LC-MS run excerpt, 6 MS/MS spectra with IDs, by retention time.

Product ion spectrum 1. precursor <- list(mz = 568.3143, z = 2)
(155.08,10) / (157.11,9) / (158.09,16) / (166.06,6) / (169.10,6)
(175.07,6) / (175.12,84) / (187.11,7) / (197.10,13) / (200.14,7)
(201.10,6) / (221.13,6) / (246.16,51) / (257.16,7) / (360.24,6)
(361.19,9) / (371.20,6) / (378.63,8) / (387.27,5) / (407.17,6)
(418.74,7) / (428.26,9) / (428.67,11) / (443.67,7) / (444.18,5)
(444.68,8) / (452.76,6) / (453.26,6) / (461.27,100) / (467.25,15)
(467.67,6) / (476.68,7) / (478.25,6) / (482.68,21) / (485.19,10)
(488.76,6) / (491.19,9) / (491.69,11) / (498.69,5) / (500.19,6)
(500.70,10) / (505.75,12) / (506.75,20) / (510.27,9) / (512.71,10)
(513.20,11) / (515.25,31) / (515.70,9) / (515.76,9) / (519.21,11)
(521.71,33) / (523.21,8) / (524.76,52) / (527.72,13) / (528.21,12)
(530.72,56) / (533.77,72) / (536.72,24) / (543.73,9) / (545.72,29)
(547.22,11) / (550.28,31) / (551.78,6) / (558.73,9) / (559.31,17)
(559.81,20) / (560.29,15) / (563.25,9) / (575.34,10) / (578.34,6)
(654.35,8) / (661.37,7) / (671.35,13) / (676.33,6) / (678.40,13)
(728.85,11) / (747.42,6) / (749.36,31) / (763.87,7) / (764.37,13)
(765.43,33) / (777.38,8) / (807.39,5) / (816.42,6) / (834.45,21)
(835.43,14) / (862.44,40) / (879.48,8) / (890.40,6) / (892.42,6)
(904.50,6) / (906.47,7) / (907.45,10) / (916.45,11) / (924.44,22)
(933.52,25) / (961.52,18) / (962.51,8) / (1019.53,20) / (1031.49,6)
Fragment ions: 175.12 y1, 387.27 y3, 678.40 y6, 765.43 y7, 461.27 y8^2, 371.20 b3, 749.36 b7, 862.44 b8, 961.52 b9, 157.11 y1-H2O, 158.09 y1-NH3, 257.16 y2-NH3, 661.37 y6-NH3, 747.42 y7-H2O, 904.50 y8-NH3, 452.76 y8-NH3^2, 1019.53 y9-NH3, 510.27 y9-NH3^2, 187.11 a2, 834.45 a8, 933.52 a9, 559.31 parent-H2O^2, 559.81 parent-NH3^2, 453.26 y8-NH3^2 M+1
Candidate: VDRSGAYIVR
Match probability: 99%
Error: -0.4 ppm
Backbone bonds with an ion: 6 of 9

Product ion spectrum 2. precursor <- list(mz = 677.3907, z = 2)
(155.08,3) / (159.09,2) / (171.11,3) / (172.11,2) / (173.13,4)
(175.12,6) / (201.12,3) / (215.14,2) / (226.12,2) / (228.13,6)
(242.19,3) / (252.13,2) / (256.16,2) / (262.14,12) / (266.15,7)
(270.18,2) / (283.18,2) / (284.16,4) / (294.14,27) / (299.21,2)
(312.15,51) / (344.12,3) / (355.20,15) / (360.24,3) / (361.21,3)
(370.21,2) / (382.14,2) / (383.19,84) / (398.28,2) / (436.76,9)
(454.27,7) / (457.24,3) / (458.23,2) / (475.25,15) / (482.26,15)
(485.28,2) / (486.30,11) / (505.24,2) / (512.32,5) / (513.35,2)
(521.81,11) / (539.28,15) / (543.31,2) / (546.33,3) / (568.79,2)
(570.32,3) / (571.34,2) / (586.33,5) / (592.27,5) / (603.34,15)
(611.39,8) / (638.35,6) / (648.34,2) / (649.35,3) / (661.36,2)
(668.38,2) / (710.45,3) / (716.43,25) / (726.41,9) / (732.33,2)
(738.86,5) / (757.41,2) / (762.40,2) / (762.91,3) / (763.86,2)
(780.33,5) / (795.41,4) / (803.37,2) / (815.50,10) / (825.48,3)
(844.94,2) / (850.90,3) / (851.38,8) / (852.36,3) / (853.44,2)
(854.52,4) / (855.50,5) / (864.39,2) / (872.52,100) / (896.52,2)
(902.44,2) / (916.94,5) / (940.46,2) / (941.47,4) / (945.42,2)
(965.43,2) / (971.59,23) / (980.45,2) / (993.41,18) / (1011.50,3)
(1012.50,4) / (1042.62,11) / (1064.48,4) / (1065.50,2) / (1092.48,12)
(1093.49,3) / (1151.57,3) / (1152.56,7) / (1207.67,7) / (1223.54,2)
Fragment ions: 262.14 y2, 361.21 y3, 475.25 y4, 603.34 y5, 716.43 y6, 815.50 y7, 872.52 y8, 436.76 y8^2, 971.59 y9, 486.30 y9^2, 1042.62 y10, 521.81 y10^2, 312.15 b3, 383.19 b4, 482.26 b5, 539.28 b6, 638.35 b7, 1207.67 b12, 457.24 y4-H2O, 458.23 y4-NH3, 294.14 b3-H2O, 284.16 a3, 355.20 a4, 454.27 a5, 668.38 parent-H2O^2, 171.11 int(VA), 173.13 int(TV-CO), 201.12 int(TV), 228.13 int(AVG), 242.19 int(IK), 256.16 int(VGV), 270.18 int(VAV), 398.28 int(GVIK)
Candidate: [-17.0265]-QTVAVGVIKNVDK
Match probability: 99%
Error: +0.4 ppm
Backbone bonds with an ion: 10 of 12

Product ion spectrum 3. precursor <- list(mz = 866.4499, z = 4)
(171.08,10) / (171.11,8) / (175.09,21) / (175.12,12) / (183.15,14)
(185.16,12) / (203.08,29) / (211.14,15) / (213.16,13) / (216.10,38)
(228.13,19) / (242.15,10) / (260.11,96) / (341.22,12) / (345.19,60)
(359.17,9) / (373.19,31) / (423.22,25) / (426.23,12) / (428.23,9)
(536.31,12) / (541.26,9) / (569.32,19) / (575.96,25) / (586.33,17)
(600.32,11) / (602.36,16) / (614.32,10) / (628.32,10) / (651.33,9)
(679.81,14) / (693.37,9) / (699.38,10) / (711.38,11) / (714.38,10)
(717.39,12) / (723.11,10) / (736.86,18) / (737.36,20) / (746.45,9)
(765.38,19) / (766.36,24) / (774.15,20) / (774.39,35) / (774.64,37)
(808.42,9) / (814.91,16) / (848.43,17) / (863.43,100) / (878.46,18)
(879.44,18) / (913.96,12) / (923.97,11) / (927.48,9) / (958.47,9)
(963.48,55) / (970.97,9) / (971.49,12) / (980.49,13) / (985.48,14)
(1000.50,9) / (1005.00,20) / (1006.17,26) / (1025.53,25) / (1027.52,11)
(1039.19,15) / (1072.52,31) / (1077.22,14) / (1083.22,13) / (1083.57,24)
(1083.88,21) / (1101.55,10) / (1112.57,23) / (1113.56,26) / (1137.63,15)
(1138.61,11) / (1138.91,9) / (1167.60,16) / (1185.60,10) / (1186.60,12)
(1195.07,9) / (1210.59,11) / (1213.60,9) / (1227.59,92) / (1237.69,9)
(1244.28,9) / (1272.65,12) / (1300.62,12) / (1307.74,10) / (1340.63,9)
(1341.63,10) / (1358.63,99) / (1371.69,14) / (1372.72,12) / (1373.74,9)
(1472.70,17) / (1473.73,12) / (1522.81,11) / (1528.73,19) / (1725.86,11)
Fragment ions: 175.12 y1, 602.36 y6, 717.39 y7, 848.43 y8, 985.48 y9, 1072.52 y10, 1185.60 y11, 1300.62 y12, 1472.70 y14, 736.86 y14^2, 814.91 y16^2, 1725.86 y17, 863.43 y17^2, 575.96 y17^3, 913.96 y18^2, 970.97 y19^2, 1113.56 y22^2, 1195.07 y23^2, 1083.22 y31^3, 216.10 b2, 426.23 b4, 1237.69 b11, 1522.81 b14, 699.38 y7-H2O, 1167.60 y11-H2O, 228.13 int(GAV), 541.26 int(PGVTAD), 737.36 y14^2 M+1, 1186.60 y11 M+1
Candidate: TNPLVSVLHLYDVANTPGVTADISHMDTGAVVR
Match probability: 99%
Error: +2.7 ppm
Backbone bonds with an ion: 17 of 32

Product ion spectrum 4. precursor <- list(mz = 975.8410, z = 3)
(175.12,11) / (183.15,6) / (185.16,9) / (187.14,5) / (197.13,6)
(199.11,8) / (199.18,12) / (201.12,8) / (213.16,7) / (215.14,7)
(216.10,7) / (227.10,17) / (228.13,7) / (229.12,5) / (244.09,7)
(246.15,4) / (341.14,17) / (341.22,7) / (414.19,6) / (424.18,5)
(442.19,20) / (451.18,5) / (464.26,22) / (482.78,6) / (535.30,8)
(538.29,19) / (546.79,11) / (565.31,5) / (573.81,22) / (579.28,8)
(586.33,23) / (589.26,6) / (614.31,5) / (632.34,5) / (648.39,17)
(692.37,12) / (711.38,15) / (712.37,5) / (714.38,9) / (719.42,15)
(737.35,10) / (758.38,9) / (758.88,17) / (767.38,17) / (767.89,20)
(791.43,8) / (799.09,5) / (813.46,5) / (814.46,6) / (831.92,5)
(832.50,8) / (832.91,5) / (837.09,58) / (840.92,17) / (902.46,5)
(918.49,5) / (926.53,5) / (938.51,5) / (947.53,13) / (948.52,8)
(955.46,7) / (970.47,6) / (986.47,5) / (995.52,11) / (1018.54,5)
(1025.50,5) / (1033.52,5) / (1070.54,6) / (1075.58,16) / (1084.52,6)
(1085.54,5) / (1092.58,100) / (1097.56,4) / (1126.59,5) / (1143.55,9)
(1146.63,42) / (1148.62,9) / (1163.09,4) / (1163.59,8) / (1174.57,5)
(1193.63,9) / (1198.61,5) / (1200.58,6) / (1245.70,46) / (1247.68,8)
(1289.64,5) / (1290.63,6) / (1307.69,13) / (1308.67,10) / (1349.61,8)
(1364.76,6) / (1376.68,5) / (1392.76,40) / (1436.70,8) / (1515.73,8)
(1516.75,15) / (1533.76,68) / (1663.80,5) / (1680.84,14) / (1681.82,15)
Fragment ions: 175.12 y1, 246.15 y2, 464.26 y4, 579.28 y5, 692.37 y6, 791.43 y7, 938.51 y8, 995.52 y9, 1092.58 y10, 546.79 y10^2, 1193.63 y11, 1307.69 y12, 1436.70 y13, 1533.76 y14, 767.38 y14^2, 1680.84 y15, 840.92 y15^2, 213.16 b2, 341.22 b3, 535.30 b5, 648.39 b6, 719.42 b7, 832.50 b8, 947.53 b9, 1075.58 b10, 538.29 b10^2, 1146.63 b11, 573.81 b11^2, 1245.70 b12, 1392.76 b13, 1290.63 y12-NH3, 1515.73 y14-H2O, 1516.75 y14-NH3, 758.38 y14-H2O^2, 758.88 y14-NH3^2, 1663.80 y15-NH3, 831.92 y15-H2O^2, 565.31 b11-NH3^2, 185.16 a2, 1364.76 a13, 199.11 int(TP), 201.12 int(LD-CO), 216.10 int(NT), 227.10 int(PE), 229.12 int(LD), 244.09 int(DQ), 341.14 int(PEN), 414.19 int(DQAV), 442.19 int(PENT), 767.89 y14^2 M+1
Candidate: VLQGHIALDQAVFPENTPGFVLDAFAR
Match probability: 90%
Error: -5.9 ppm
Backbone bonds with an ion: 23 of 26

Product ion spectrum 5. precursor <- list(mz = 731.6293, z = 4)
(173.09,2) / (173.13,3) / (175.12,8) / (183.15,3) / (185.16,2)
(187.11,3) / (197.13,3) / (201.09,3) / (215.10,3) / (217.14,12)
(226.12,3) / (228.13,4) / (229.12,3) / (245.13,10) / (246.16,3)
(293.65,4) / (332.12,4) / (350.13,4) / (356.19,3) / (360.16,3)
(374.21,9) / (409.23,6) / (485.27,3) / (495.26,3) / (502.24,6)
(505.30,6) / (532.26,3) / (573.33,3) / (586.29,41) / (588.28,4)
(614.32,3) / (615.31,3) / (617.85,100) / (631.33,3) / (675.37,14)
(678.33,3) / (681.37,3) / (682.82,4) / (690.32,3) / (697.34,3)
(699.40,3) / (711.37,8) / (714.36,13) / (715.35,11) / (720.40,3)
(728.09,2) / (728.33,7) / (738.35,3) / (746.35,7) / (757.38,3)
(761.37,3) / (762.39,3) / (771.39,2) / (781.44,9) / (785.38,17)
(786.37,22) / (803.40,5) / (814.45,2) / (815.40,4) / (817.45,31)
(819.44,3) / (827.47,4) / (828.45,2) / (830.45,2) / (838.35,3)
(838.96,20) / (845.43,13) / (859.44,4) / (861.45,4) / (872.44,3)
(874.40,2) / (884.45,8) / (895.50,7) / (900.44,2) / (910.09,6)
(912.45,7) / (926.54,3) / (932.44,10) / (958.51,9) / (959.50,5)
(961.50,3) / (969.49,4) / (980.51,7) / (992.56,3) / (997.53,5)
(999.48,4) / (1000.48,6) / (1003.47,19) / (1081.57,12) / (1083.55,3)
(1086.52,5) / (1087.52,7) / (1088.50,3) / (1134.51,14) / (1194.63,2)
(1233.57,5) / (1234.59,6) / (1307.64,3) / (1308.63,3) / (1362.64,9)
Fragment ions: 175.12 y1, 246.16 y2, 505.30 y10^2, 617.85 y12^2, 675.37 y13^2, 781.44 y15^2, 838.96 y16^2, 895.50 y17^2, 690.32 b6, 803.40 b7, 932.44 b8, 1003.47 b9, 502.24 b9^2, 1134.51 b10, 1362.64 b12, 761.37 b21^3, 992.56 y10-NH3, 830.45 y16-NH3^2, 785.38 b7-H2O, 786.37 b7-NH3, 360.16 int(MLD)
Candidate: KSMVDELEAMLDVIDPQPGGRPISVAR
Match probability: 99%
Error: -2.1 ppm
Backbone bonds with an ion: 13 of 26
Looks chimeric with: MLVGMVDVIFSDVAQPDQAR, charge 3, m/z 731.03; its peaks: 245.13 b2, 374.21 y3, 532.26 b5, 586.29 y5, 631.33 b6, 746.35 b7, 845.43 b8, 958.51 b9, 999.48 y9, 1086.52 y10, 1307.64 b12

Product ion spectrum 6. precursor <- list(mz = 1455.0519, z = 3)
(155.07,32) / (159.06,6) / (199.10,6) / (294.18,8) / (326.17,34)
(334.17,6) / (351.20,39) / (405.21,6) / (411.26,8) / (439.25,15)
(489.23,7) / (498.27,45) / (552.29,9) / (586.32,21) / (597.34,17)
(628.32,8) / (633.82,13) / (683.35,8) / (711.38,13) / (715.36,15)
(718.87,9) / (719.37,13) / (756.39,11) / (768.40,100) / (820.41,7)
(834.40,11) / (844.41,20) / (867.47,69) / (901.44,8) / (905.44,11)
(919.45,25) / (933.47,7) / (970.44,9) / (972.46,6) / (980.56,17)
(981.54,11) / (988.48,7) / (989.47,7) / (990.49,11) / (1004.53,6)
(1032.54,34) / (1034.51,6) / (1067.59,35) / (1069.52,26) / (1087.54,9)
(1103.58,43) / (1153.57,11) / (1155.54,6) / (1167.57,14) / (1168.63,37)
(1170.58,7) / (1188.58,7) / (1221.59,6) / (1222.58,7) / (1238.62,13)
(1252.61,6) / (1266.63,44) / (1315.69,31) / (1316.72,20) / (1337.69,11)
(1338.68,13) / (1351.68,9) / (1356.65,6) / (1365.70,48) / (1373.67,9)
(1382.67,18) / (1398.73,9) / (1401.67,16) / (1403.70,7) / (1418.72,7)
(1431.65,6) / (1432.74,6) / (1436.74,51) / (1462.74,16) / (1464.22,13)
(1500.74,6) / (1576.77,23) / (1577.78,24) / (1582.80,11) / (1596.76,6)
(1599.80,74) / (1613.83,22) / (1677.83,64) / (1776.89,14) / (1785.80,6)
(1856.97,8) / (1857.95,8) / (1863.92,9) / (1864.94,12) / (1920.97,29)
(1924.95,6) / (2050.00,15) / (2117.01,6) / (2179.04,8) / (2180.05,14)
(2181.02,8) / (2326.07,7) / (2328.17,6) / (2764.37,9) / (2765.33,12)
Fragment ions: 294.18 y2, 351.20 y3, 498.27 y4, 597.34 y5, 711.38 y6, 768.40 y7, 867.47 y8, 980.56 y9, 1067.59 y10, 1168.63 y11, 1315.69 y12, 1462.74 y13, 1576.77 y14, 1677.83 y15, 1776.89 y16, 1863.92 y17, 1920.97 y18, 2050.00 y19, 2179.04 y20, 2326.07 y21, 2764.37 y25, 1382.67 y25^2, 1464.22 y26^2, 628.32 b6, 756.39 b7, 919.45 b8, 1032.54 b9, 1103.58 b10, 552.29 b10^2, 1266.63 b11, 633.82 b11^2, 1365.70 b12, 683.35 b12^2, 1436.74 b13, 718.87 b13^2, 1599.80 b14, 1924.95 b17, 334.17 y3-NH3, 1613.83 y15-CH4SO, 1373.67 y25-H2O^2, 901.44 b8-H2O, 1418.72 b13-H2O, 1582.80 b14-NH3, 326.17 int(PLD), 405.21 int(QYI), 439.25 int(PLDL), 489.23 int(YPLD), 586.32 int(PLDLF), 715.36 int(PLDLFE), 719.37 b13^2 M+1, 1577.78 y14 M+1, 1864.94 y17 M+1, 2180.05 y20 M+1
Candidate: VVGEKDQYIAYVAYPLDLFEEGSVTNM[+15.9949]FTSIVGNVFGFK
Match probability: 99%
Error: -2.5 ppm
Backbone bonds with an ion: 30 of 38

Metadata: Sampled organism(s): Nicotiana benthamiana. Conditions of this sample: material: leaf; treatment: vehicle (DMSO). The protease used was trypsin. Recorded with HCD fragmentation (instrument: Q Exactive).